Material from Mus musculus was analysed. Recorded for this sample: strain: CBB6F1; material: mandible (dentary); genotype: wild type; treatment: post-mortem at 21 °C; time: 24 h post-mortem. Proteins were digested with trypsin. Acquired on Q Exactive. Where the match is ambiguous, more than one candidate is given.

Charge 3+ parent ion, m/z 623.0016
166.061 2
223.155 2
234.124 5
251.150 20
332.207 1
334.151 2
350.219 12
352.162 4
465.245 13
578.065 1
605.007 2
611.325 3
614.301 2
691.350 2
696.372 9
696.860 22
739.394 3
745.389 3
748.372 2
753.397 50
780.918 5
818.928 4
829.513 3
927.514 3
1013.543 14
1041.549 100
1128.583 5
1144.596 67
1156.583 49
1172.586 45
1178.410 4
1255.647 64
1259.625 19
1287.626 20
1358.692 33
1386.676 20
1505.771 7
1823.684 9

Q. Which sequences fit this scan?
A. LHVDPENFRLLGNMIV, 0.99

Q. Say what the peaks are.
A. 251.15 [b2]; 350.22 [b3]; 465.25 [b4]; 691.35 [b6]; 611.33 [b10²⁺]; 696.37 [b12²⁺]; 1505.77 [b13]; 753.40 [b13²⁺]; 818.93 [b14²⁺]; 332.21 [b3-H2O]; 223.16 [a2]